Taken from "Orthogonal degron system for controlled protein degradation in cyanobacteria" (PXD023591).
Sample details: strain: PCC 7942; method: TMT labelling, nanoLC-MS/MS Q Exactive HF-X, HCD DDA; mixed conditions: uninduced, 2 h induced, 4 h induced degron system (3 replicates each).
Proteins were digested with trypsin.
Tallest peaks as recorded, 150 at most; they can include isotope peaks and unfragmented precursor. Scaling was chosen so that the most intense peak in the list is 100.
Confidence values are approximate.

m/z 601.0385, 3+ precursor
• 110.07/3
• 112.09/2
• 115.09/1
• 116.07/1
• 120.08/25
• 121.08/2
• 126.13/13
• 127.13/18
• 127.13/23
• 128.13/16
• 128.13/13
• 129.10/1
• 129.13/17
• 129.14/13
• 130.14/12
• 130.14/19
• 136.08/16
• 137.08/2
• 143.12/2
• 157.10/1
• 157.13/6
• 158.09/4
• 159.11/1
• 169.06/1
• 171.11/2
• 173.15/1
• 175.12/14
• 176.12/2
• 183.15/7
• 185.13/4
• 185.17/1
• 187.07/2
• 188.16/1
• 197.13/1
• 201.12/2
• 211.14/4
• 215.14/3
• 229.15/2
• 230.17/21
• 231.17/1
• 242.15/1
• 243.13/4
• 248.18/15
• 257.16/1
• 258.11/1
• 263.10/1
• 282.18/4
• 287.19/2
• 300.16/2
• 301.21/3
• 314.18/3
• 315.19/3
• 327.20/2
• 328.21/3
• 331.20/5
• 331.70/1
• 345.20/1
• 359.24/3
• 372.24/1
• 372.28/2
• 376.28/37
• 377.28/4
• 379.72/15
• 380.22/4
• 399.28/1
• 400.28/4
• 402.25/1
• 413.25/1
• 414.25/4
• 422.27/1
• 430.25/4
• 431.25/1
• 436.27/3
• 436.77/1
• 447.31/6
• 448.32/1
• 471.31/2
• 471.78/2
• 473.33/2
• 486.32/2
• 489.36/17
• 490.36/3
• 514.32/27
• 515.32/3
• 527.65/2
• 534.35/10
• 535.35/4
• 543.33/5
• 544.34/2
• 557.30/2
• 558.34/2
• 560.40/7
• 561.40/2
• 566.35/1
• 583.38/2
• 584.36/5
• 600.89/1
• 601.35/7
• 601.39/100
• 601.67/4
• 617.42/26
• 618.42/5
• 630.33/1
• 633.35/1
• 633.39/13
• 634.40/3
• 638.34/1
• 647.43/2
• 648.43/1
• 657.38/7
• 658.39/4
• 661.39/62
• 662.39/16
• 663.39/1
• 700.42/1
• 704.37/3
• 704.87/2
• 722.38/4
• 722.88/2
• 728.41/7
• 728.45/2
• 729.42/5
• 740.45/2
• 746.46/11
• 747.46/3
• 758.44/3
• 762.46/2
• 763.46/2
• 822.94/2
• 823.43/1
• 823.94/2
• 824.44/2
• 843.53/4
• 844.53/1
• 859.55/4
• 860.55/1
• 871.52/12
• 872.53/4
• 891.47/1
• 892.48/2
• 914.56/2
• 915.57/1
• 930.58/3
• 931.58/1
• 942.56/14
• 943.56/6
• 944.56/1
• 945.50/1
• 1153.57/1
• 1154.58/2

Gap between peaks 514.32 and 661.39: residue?
gap=147.07; residue=phenylalanine (F); residue mass=147.07

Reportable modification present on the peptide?
Yes - a TMT 6/10/11-plex tag on the N-terminus and a TMT 6/10/11-plex tag on K13.

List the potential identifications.
(tmt)-GINFPIALEGALK(tmt)
How sure: secure

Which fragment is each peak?
661.39,b4
376.28,y1
514.32,b3
617.42,y4
120.08,Imm-F
127.13,tag reporter
230.17,cleaved tag
130.14,tag reporter
127.13,tag reporter
489.36,y2
129.13,tag reporter
128.13,tag reporter
662.39,b4 M+1
942.56,b7
126.13,tag reporter
128.13,tag reporter
129.14,tag reporter
633.39,a4
130.14,tag reporter
871.52,b6
746.46,y5
183.15,int. PI-CO
560.40,y3
157.13,int. IA-CO
943.56,b7 M+1
618.42,y4 M+1
377.28,y1 M+1
211.14,int. PI
185.13,int. IA
843.53,a6
859.55,y6
872.53,b6 M+1
243.13,int. LE
400.28,b2
282.18,int. PIA
490.36,y2 M+1
930.58,y7
515.32,b3 M+1
747.46,y5 M+1
634.40,a4 M+1
758.44,b5
215.14,int. LE-CO
372.28,a2
728.45,y5-H2O
486.32,a3
121.08,Imm-F M+1
287.19,b1
914.56,a7
187.07,int. EG
561.40,y3 M+1
300.16,int. LEG
844.53,a6 M+1
231.17,cleaved tag M+1
258.11,int. EGA
931.58,y7 M+1
242.15,int. GAL
663.39,b4 M+2
915.57,a7 M+1
860.55,y6 M+1
169.06,int. EG-H2O
944.56,b7 M+2
Further peaks fit a co-eluting peptide: (tmt)-AEINAYFDISAK(tmt) [z=3] - b2 430.25, y2 447.31, y3 534.35, b3 543.33, y4 647.43, b4 657.38, b5 728.41, y5 762.46, b6 891.47, b8 1153.57